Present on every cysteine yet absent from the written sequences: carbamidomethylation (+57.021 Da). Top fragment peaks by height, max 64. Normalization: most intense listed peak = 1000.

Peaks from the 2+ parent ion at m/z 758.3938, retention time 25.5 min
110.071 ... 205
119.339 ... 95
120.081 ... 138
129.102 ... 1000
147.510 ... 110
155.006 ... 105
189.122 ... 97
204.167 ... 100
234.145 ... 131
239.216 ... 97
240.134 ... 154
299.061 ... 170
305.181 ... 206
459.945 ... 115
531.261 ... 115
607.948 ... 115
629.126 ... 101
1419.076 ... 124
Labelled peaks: {"234.145": "y2 +SK", "305.181": "y3 +A", "129.102": "y1-H2O", "240.134": "b2-H2O", "110.071": "imm. H", "120.081": "imm. F"}
Best candidate: KEADELHQFLASK
Confidence in the match: 60%
Neutral mass: 1514.773 Da

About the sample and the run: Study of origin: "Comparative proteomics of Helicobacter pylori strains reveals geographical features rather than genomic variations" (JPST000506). Conditions of this sample: organism: Helicobacter pylori. Peptides were produced with trypsin as the protease.